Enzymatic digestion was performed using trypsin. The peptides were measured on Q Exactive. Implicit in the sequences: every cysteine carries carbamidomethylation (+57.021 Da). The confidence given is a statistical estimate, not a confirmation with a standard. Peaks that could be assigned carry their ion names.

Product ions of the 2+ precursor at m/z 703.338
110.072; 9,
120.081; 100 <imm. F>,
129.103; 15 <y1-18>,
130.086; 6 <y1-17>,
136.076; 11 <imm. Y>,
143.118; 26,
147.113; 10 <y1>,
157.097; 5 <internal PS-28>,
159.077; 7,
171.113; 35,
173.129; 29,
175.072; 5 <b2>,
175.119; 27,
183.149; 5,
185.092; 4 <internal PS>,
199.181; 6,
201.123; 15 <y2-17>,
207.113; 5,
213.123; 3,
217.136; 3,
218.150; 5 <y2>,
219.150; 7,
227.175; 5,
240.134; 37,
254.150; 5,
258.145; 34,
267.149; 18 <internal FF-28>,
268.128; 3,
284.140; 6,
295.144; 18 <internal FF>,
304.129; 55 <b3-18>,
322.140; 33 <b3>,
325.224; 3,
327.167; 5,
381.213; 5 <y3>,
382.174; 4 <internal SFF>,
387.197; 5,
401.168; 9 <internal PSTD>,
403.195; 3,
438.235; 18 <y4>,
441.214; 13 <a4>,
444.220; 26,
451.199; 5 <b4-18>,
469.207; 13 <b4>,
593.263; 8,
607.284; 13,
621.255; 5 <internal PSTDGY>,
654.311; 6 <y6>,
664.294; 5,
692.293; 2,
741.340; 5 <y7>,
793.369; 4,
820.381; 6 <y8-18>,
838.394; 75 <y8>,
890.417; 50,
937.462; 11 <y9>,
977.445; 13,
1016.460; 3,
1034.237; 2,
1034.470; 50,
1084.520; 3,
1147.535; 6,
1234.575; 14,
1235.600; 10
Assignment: SSFFVPSTDGYAK - very strong, 99%
Modifications: none
Elemental formula: C65H92N14O21
Intensity explained: 50%
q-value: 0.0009
Stretches of unproven order: T8-D9